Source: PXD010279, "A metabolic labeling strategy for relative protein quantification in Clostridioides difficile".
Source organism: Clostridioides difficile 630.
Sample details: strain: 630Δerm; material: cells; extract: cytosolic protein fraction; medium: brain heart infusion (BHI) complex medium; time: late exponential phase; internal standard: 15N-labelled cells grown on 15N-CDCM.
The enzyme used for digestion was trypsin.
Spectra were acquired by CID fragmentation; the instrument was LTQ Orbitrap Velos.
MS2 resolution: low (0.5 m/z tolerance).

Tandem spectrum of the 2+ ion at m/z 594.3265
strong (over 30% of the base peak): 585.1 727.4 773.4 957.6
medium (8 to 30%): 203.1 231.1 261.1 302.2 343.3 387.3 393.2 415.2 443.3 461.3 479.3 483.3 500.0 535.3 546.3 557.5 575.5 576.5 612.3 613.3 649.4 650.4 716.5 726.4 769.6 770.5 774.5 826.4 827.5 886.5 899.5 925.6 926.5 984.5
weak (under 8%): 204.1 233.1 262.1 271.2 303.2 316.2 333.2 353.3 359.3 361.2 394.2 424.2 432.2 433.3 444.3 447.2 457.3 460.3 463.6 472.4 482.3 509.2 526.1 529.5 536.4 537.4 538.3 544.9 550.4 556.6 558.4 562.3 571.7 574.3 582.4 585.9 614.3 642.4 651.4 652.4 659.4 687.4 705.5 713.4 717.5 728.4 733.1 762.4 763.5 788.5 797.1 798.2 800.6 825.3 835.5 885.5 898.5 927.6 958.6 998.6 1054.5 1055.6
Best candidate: VMALGGLNEVGK
Probability: 99%
Calculated monoisotopic mass: 1186.6380 Da
Matched intensity: 44%
Cleavages seen: 9 of 11
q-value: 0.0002
Species: Clostridioides difficile
Interpreted peaks:
773.4 → y8
957.6 → y10
585.1 → precursor-18^2
716.5 → y7
886.5 → y9
302.2 → b3
415.2 → b4
984.5 → b10
479.3 → y10^2
231.1 → b2
387.3 → a4 or y8^2
546.3 → y5
203.1 → a2
774.5 → y8 M+1
472.4 → b5
885.5 → b9
659.4 → y6
642.4 → b7
958.6 → y10 M+1
204.1 → y2
303.2 → y3
432.2 → y4
717.5 → y7 M+1